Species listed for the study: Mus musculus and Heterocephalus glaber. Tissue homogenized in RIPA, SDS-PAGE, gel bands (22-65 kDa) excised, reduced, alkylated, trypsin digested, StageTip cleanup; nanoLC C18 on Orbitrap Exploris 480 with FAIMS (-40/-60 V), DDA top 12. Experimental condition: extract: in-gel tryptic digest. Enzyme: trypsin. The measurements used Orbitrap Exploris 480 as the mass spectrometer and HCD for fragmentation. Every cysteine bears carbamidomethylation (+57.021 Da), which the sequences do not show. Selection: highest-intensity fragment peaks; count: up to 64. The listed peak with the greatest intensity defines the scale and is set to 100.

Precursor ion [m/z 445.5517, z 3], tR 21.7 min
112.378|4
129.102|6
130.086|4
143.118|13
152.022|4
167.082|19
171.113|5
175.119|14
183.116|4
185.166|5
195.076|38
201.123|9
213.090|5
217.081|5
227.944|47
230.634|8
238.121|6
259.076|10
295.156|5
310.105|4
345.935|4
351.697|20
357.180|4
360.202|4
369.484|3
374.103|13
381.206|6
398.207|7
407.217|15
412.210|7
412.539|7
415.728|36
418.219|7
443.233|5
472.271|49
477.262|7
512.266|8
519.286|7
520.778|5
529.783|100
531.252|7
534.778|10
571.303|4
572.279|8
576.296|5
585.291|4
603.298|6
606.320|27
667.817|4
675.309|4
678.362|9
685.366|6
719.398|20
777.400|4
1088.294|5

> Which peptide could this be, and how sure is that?
EM(ox)DLQIERER - 0.99

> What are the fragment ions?
529.783: y8 2+
472.271: y7 2+
415.728: y6 2+
351.697: y5 2+
407.217: y6-NH3 2+
175.119: y1
374.103: b3-H2O
259.076: b2-H2O
572.279: y4-NH3
230.634: y3 2+
685.366: y5-NH3
603.298: y9 2+
443.233: y3-NH3
295.156: y4 2+
520.778: y8-H2O 2+
571.303: y9-CH4SO 2+
357.180: int. DLQ
667.817: precursor 2+